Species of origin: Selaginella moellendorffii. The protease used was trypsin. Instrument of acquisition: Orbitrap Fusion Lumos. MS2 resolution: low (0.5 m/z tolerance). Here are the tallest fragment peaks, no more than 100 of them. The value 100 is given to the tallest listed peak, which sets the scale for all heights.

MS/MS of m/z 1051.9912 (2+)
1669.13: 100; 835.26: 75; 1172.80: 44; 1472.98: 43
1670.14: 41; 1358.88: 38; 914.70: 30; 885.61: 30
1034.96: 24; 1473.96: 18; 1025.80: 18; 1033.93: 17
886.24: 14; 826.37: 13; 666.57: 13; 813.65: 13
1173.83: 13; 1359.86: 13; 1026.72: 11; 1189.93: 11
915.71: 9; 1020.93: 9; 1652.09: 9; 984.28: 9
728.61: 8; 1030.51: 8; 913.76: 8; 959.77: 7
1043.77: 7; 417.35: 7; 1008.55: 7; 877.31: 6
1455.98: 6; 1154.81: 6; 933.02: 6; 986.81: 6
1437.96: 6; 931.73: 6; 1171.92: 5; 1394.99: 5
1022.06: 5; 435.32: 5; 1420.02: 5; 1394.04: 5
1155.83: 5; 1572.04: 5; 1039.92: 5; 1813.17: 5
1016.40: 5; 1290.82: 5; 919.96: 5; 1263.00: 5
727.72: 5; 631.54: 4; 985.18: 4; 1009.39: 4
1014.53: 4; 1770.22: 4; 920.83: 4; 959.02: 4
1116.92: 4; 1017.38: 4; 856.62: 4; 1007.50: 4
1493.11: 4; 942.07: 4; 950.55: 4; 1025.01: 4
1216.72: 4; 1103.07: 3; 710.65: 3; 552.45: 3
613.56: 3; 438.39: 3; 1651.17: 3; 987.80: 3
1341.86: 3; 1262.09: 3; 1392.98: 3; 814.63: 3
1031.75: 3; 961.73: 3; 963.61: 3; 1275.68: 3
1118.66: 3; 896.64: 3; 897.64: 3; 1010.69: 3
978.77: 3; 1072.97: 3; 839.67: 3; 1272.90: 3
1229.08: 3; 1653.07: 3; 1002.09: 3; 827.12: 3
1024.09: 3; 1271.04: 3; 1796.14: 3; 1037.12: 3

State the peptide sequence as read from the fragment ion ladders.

Given a precursor m/z of 1051.9912 and a charge of 2+, the neutral mass equals 2101.968 Da.

y ladder, starting at 19.018 for water plus a proton, read from the C-terminus:
y? 438.39: +419.37 = a gap that this step does not resolve
y? 552.45: +114.06 = N
y? 666.57: +114.12 = N
y? 813.65: +147.08 = F
y? 914.70: +101.05 = T
y? 1172.80: +258.10 = perhaps E + E
y? 1358.88: +186.08 = W
y? 1472.98: +114.10 = N
y? 1572.04: +99.06 = V
y? 1669.13: +97.09 = P
Delta mass, final y ion to intact peptide (MH+): 433.85 = a gap that this step does not resolve

Starting from a proton (1.007), the b series reads from the N-terminus:
b? 631.54: +630.53 = a gap that this step does not resolve
b? 931.73: +300.19 = a gap, perhaps H + Y, or N + W
b? 1189.93: +258.20 = perhaps E + E
b? 1290.82: +100.89 = T
b? 1437.96: +147.14 = F
b? 1813.17: +375.21 = a gap that this step does not resolve
Delta (MH+ - H2O - last b): 271.79 = a gap that this step does not resolve

Between the cleavages of b 1813.17 and y 438.39, by the precursor mass: 147.58 = F

The steps fix [433.85]PVNW[258.20]TFNNF[271.79], where a mass stands for residues that they leave open.

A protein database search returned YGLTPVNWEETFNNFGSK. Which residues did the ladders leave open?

Gap 433.85 -> YGLT (434.217)
Gap 258.20 -> EE (258.085)
Gap 271.79 -> GSK (272.148)
Total: 2101.975 Da calculated, 2101.968 Da from the precursor.

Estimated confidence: 99%
Labelled peaks: y4+ at 438.39, y5+ at 552.45, b6-H2O+ at 613.56, b6+ at 631.54, y6+ at 666.57, b7-H2O+ at 727.72, b7-NH3+ at 728.61, y7+ at 813.65, y7+ M+1 at 814.63, y14-H2O++ at 826.37, y14++ at 835.26, y15++ at 885.61, y8-H2O+ at 896.64, b8-H2O+ at 913.76, y8+ at 914.70, y8+ M+1 at 915.71, b8+ at 931.73, y9-H2O+ at 1025.80, y10-H2O+ at 1154.81, y10+ at 1172.80, y10+ M+1 at 1173.83, b10+ at 1189.93, b11-H2O+ at 1272.90, b11+ at 1290.82, y11-NH3+ at 1341.86, y11+ at 1358.88, y11+ M+1 at 1359.86, b12+ at 1437.96, y12+ at 1472.98, y12+ M+1 at 1473.96, y13+ at 1572.04, y14+ at 1669.13, y14+ M+1 at 1670.14, b15-NH3+ at 1796.14, b15+ at 1813.17